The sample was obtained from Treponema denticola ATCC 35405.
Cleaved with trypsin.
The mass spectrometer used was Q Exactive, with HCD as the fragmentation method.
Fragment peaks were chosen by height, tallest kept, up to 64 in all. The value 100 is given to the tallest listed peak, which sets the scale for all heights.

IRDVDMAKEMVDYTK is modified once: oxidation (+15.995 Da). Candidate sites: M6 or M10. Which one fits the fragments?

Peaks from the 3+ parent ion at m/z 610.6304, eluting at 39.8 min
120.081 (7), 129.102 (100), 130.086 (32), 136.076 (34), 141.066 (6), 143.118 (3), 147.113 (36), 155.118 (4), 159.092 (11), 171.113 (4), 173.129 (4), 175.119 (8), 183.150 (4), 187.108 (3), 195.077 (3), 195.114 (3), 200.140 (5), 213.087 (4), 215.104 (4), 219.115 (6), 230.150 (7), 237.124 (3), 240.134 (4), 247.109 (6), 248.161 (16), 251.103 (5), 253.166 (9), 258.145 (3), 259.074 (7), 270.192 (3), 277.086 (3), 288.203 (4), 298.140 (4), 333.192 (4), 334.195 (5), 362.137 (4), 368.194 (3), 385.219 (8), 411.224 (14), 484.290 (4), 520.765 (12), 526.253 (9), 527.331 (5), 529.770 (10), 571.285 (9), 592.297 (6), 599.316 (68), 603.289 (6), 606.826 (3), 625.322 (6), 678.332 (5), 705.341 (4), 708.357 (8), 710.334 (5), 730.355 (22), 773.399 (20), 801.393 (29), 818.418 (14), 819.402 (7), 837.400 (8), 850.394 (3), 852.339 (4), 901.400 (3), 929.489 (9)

M10 accounts for b9++ at 529.770, b6 at 730.355 and b7 at 801.393, which M6 cannot do. Result: site M10, IRDVDMAKEM[Oxidation]VDYTK.

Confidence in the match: near certain
Peak annotations:
y1-H2O	129.10
y1-NH3	130.09
immonium Y	136.08
y1	147.11
int(DV-CO)	187.11
int(AK)	200.14
int(DV)	215.10
y2-H2O	230.15
int(KE-H2O)	240.13
y2	248.16
b2-NH3	253.17
int(KE)	258.15
int(EM[Oxidation]-H2O)	259.07
b2	270.19
int(EM[Oxidation])	277.09
int(M[Oxidation]VD)	362.14
b3-NH3	368.19
b3	385.22
y3	411.22
b4	484.29
b9-H2O++	520.77
y4	526.25
b9++	529.77
b5	599.32
b10++	603.29
y5	625.32
y6-CH4SO	708.36
b12++	710.33
b6	730.36
a7	773.40
b7	801.39
y7-CH4SO	837.40
y14-NH3++	850.39
y7	901.40
b8	929.49